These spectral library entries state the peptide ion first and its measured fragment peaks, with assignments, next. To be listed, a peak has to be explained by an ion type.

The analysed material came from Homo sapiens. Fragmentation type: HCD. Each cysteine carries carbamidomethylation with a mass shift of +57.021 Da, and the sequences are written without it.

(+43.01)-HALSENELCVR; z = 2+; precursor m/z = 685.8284
153.077 = 31 a1
175.119 = 29 y1
181.072 = 37 b1
252.109 = 50 b2
417.190 = 17 y3-NH3
434.217 = 10 y3
547.302 = 16 y4
790.388 = 26 y6
919.431 = 21 y7
1006.462 = 100 y8
1119.546 = 67 y9
1190.583 = 60 y10
Estimated probability: 99%

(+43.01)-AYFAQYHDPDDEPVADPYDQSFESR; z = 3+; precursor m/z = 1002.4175
136.076 = 28 imm Y
169.134 = 24 internal-PV-CO
175.119 = 10 y1
197.129 = 12 internal-PV
262.151 = 12 y2
278.114 = 27 b2
383.193 = 19 internal-PVAD
416.158 = 10 internal-YHD
425.182 = 19 b3
564.750 = 23 y9++
625.294 = 15 y5
753.354 = 29 y6
868.382 = 29 y7
1031.453 = 14 y8
1039.432 = 19 b8
1128.496 = 100 y9
1243.519 = 32 y10
1314.558 = 17 y11
1495.578 = 33 b12
Estimated probability: 99%

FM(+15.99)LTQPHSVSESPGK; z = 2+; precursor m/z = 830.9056
129.103 = 9 y1-H2O
147.113 = 10 y1
204.135 = 5 y2
295.111 = 39 b2
301.188 = 44 y3
388.226 = 18 y4
408.194 = 9 b3
509.245 = 7 b4
604.289 = 7 y6
627.312 = 7 y12++
637.294 = 6 b5
683.846 = 9 y13++
757.369 = 7 y14++
790.399 = 25 y8
798.903 = 53 precursor-CH4SO++
821.897 = 20 precursor-H2O++
927.465 = 8 y9
1006.503 = 6 y10-H2O
1024.506 = 100 y10
1152.575 = 7 y11
1253.620 = 26 y12
1342.618 = 7 b12-H2O
1360.634 = 8 b12
1366.713 = 8 y13
Estimated probability: 99%

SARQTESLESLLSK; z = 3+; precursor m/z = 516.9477
102.055 = 38 imm E
129.102 = 29 y1-H2O
130.086 = 20 y1-NH3
131.081 = 15 a2
147.112 = 38 y1
159.076 = 13 b2
173.128 = 46 internal-SL-CO
201.123 = 33 internal-SL
234.144 = 50 y2
312.154 = 15 internal-ESL-H2O
328.162 = 19 b6-H2O++
330.165 = 16 internal-ESL
347.228 = 30 y3
371.677 = 13 b7-H2O++
380.680 = 13 b7++
443.239 = 13 b4
544.280 = 26 b5
547.344 = 59 y5
658.374 = 22 y6-H2O
673.324 = 43 b6
676.385 = 100 y6
742.347 = 42 b7-H2O
760.354 = 53 b7
789.471 = 22 y7
876.500 = 42 y8
Estimated probability: 90%

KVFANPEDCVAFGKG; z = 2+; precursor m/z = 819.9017
120.081 = 75 imm F
186.124 = 80 y2-H2O
204.135 = 82 y2
228.171 = 17 b2
261.156 = 86 y3
333.158 = 17 internal-FAN
342.130 = 21 internal-PED
375.240 = 16 b3
408.225 = 44 y4
446.278 = 26 b4
479.262 = 35 y5
543.294 = 71 b5-NH3
560.320 = 23 b5
601.232 = 17 internal-PEDCV
672.267 = 23 internal-PEDCVA
738.360 = 23 y7
1061.477 = 20 b9
1079.486 = 100 y10
1193.531 = 29 y11
1231.583 = 34 b11
1264.565 = 21 y12
1378.642 = 19 b12
1411.636 = 42 y13
Estimated probability: 99%